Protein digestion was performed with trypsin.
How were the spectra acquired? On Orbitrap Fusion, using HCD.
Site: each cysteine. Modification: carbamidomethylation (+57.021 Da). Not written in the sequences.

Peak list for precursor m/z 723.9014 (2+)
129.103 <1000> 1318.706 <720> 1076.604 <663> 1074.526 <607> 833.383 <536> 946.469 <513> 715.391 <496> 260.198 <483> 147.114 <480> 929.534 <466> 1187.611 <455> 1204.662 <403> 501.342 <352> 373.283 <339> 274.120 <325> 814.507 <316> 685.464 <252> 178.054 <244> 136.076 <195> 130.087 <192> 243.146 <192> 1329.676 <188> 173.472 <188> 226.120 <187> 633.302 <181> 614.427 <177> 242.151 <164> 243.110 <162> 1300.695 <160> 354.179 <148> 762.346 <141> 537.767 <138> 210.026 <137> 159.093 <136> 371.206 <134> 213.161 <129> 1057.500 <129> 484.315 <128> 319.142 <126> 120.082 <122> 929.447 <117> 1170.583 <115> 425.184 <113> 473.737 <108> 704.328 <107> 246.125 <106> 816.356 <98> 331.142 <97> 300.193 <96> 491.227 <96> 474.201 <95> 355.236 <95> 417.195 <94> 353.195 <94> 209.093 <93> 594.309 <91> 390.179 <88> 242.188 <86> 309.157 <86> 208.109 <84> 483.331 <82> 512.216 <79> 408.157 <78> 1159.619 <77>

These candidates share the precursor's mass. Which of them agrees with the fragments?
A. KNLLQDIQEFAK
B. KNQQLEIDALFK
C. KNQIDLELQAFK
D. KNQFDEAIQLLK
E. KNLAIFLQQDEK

Choose D, KNQFDEAIQLLK.

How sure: near certain
Annotation: 120.082 is imm. F | 129.103 is y1-H2O | 130.087 is y1-NH3 | 147.114 is y1 | 226.120 is b2-NH3 | 242.151 is internal-IQ | 242.188 is y2-H2O | 243.110 is internal-NQ | 243.146 is b2 | 260.198 is y2 | 353.195 is b3-H2O | 354.179 is b3-NH3 | 355.236 is internal-IQL | 371.206 is b3 | 373.283 is y3 | 390.179 is internal-NQF | 417.195 is b7++ | 473.737 is b8++ | 483.331 is y4-H2O | 484.315 is y4-NH3 | 501.342 is y4 | 537.767 is b9++ | 594.309 is b10++ | 614.427 is y5 | 633.302 is b5 | 685.464 is y6 | 715.391 is p-NH3++ | 762.346 is b6 | 814.507 is y7 | 816.356 is b7-NH3 | 833.383 is b7 | 929.447 is b8-NH3 | 929.534 is y8 | 946.469 is b8 | 1057.500 is b9-NH3 | 1074.526 is b9 | 1076.604 is y9 | 1159.619 is a10 | 1170.583 is b10-NH3 | 1187.611 is b10 | 1204.662 is y10 | 1300.695 is b11 | 1318.706 is y11